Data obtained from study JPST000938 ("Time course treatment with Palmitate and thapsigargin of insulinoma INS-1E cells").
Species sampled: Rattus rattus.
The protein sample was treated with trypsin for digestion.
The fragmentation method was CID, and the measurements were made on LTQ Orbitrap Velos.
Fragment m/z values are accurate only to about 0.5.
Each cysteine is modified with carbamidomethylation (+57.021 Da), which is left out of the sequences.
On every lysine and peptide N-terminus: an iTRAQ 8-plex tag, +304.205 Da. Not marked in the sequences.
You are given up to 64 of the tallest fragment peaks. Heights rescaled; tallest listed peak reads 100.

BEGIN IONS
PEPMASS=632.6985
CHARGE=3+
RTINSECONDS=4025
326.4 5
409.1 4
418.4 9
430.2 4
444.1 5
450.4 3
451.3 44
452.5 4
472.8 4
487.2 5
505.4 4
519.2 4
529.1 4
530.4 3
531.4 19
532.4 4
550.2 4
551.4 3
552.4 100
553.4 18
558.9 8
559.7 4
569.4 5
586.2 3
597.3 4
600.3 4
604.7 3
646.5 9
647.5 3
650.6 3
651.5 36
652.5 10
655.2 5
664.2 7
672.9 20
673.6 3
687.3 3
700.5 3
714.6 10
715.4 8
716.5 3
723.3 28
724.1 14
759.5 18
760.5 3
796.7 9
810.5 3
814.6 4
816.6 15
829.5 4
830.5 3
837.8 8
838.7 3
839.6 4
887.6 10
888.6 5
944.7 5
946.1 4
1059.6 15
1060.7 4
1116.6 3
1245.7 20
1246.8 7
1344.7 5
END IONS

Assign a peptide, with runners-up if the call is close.
LLDLGAGDGEVTK (prob. 0.99)

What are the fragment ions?
326.4 y3²⁺, 418.4 b1, 451.3 y1, 452.5 y1 iso1, 472.8 b7²⁺, 505.4 y7²⁺, 530.4 b8²⁺, 531.4 b2, 532.4 b2 iso1, 552.4 y2, 553.4 y2 iso1, 558.9 b9²⁺, 569.4 y9²⁺, 646.5 b3, 647.5 b3 iso1, 651.5 y3, 652.5 y3 iso1, 672.9 b11²⁺, 714.6 b12-H2O²⁺, 723.3 b12²⁺, 759.5 b4, 760.5 b4 iso1, 816.6 b5, 887.6 b6, 888.6 b6 iso1, 944.7 b7, 1059.6 b8, 1060.7 b8 iso1, 1116.6 b9, 1245.7 b10, 1246.8 b10 iso1, 1344.7 b11

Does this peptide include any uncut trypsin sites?
Missed sites: 0.

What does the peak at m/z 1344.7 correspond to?
The signal at m/z 1344.7 is annotated b11: the first 11 residues (LLDLGAGDGEV), charge 1+.